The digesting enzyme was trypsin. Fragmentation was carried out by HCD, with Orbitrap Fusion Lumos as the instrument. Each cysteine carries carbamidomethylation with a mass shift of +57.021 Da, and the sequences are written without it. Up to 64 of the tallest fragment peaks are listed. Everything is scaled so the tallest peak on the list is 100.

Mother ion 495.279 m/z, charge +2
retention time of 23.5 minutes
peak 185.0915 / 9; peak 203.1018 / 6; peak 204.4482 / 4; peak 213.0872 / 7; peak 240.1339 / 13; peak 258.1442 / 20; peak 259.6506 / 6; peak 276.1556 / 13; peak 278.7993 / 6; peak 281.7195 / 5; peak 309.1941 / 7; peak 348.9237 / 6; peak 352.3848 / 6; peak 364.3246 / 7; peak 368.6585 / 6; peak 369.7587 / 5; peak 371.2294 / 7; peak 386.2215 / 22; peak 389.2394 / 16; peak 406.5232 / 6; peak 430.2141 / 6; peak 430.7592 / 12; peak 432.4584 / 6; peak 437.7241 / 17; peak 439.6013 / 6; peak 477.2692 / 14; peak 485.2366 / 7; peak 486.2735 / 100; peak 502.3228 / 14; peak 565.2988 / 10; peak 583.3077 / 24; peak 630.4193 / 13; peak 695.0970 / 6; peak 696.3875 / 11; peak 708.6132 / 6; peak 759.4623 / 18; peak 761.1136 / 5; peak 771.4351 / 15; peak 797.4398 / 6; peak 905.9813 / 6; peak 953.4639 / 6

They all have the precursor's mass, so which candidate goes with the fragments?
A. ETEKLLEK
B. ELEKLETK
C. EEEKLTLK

A

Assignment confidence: confident, 99%
Annotated peaks: 203.1018: a2; 213.0872: b2-H2O; 258.1442: y2-H2O; 276.1556: y2; 371.2294: y3-H2O; 389.2394: y3; 430.7592: y7²⁺; 486.2735: prec-H2O²⁺; 502.3228: y4; 583.3077: b5-H2O; 630.4193: y5; 696.3875: b6-H2O; 759.4623: y6